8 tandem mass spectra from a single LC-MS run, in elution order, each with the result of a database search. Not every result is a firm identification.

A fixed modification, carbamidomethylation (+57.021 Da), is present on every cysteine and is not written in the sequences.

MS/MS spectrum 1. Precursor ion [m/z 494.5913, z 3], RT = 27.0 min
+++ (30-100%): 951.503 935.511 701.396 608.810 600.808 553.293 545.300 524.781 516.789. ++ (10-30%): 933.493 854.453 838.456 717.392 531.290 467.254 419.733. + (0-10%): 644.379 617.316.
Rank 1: TFQGPP[Oxidation]HGIQVER (45%) or TFQGP[Oxidation]PHGIQVER (25%) or TFQGPPH[Oxidation]GIQVER (5%) or something unlisted (25%)
Positional isomers that this scan does not fully resolve.
Measured neutral mass: 1480.752 Da
Peaks accounted for for the leading candidate: 531.290 is y4 | 644.379 is y5 | 701.396 is y6 | 838.456 is y7 | 419.733 is y7^2 | 951.503 is y8 | 524.781 is y9^2 | 553.293 is y10^2 | 617.316 is y11^2 | 933.493 is y8-H2O | 467.254 is y8-H2O^2 | 608.810 is y11-NH3^2

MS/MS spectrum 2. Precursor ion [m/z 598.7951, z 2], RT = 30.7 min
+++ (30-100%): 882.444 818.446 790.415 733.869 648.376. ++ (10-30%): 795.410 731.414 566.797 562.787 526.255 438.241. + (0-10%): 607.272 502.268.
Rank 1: AGWSM[Oxidation]PIQYK (90%)
Molecular formula: C55H81N13O15S
Calculated mass: 1195.5696 Da
Precursor mass error: +5.1 ppm
Matched intensity: 66%
Measured neutral mass: 1195.576 Da
Peaks accounted for: 438.241 is y3 | 648.376 is y5 | 795.410 is y6 | 882.444 is y7 | 818.446 is y7-CH4SO | 526.255 is y8-NH3^2 | 502.268 is int(PIQY)

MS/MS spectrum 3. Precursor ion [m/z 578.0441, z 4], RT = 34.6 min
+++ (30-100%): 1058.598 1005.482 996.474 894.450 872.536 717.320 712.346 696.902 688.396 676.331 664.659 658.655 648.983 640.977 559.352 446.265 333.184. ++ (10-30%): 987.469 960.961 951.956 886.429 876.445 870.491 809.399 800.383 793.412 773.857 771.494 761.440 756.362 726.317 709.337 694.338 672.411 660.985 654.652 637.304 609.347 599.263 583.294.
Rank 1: VGVAGVM[Oxidation]SHISTGGGASLELLEGK, carrying an aluminium ion in place of three protons (+23.958 Da) at an undetermined site (35%) or VGVAGVMSH[Oxidation]ISTGGGASLELLEGK with an aluminium ion in place of three protons (+23.958 Da) (unlocalised) (5%) or something unlisted (60%)
Positional isomers that this scan does not fully resolve.
Measured neutral mass: 2308.147 Da
Peaks accounted for for the leading candidate: 446.265 is y4 | 559.352 is y5 | 712.346 is y6 | 694.338 is y6-H2O | 894.450 is y8-H2O

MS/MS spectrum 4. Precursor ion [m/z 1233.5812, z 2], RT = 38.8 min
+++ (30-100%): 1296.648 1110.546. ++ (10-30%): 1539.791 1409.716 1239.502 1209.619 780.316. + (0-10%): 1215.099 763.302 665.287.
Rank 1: TGYTGEDGFEISVPDEH[Oxidation]AVDLAK (25%) or TGYTGEDGFEISVP[Oxidation]DEHAVDLAK (15%) or something unlisted (60%)
Positional isomers that this scan does not fully resolve.
Measured neutral mass: 2465.148 Da
Peaks accounted for for the leading candidate: 1110.546 is y10 | 1209.619 is y11 | 1296.648 is y12 | 1409.716 is y13 | 763.302 is b8-H2O | 1239.502 is b12-H2O | 665.287 is int(PDEH[Oxidation]AV)

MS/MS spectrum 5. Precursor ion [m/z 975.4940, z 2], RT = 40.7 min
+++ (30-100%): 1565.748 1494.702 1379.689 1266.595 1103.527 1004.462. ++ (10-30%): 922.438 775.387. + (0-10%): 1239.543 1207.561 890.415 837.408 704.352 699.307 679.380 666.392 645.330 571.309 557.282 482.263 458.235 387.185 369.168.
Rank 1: LASLADLYVNDAFGTAH[Oxidation]R (70%) or something unlisted (30%)
Measured neutral mass: 1948.973 Da
Peaks accounted for: 557.282 is y5 | 704.352 is y6 | 775.387 is y7 | 890.415 is y8 | 1004.462 is y9 | 1103.527 is y10 | 1266.595 is y11 | 1379.689 is y12 | 1494.702 is y13 | 1565.748 is y14 | 571.309 is b6 | 666.392 is b7-H2O

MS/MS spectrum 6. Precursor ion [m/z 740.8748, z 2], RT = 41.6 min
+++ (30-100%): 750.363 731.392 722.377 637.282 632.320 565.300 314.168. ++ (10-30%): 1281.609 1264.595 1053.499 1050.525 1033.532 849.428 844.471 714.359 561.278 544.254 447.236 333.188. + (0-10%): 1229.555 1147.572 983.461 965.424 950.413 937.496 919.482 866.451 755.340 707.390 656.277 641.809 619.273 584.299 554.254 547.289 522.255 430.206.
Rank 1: VVDLADIVANNWK and an aluminium ion in place of three protons (+23.958 Da), position not fixed by the fragments (90%)
Measured neutral mass: 1479.735 Da
Peaks accounted for: 333.188 is y2 | 447.236 is y3 | 561.278 is y4 | 632.320 is y5 | 731.392 is y6 | 844.471 is y7 | 983.461 is y8 | 584.299 is y10^2 | 641.809 is y11^2 | 314.168 is b3 | 637.282 is b6 | 750.363 is b7 | 849.428 is b8 | 430.206 is y3-NH3 | 544.254 is y4-NH3 | 714.359 is y6-NH3 | 965.424 is y8-H2O | 1264.595 is y11-H2O | 619.273 is b6-H2O

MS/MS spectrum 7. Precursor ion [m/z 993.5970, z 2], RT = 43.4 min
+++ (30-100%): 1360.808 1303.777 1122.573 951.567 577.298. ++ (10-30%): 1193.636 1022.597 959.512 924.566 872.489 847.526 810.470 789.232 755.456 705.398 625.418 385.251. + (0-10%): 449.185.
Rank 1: SLLALQGPLAAPVLQH[Oxidation]LTK (30%) or SLLALQGPLAAP[Oxidation]VLQHLTK (5%) or something unlisted (65%)
Positional isomers that this scan does not fully resolve.
Measured neutral mass: 1985.179 Da
Peaks accounted for for the leading candidate: 755.456 is y6 | 951.567 is y8 | 1022.597 is y9 | 1303.777 is y12 | 1360.808 is y13 | 385.251 is b4

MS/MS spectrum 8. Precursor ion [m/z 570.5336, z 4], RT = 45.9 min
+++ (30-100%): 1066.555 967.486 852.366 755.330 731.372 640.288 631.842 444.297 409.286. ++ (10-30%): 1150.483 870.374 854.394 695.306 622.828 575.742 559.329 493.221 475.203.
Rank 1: M[Oxidation]PTFFETFPVVLVDGDGIVR, carrying an aluminium ion in place of three protons (+23.958 Da) at an undetermined site (40%) or something unlisted (60%)
Measured neutral mass: 2278.105 Da
Peaks accounted for: 444.297 is y4 | 755.330 is y7 | 854.394 is y8 | 967.486 is y9 | 1066.555 is y10 | 631.842 is y12^2 | 493.221 is b4 | 640.288 is b5 | 870.374 is b7 | 475.203 is b4-H2O | 852.366 is b7-H2O | 409.286 is int(PVVL)

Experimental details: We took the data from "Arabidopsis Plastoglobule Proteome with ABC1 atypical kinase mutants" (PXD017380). Sample origin: Arabidopsis thaliana. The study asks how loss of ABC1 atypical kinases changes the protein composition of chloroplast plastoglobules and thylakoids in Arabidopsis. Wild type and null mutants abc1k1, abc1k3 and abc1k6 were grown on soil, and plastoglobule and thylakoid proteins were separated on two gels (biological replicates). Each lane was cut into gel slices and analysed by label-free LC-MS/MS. Sample conditions: strain: Col-0; time: 2.5 weeks growth; medium: soil, 16 hour photoperiod. Protein digestion was performed with trypsin. The data come from Q Exactive.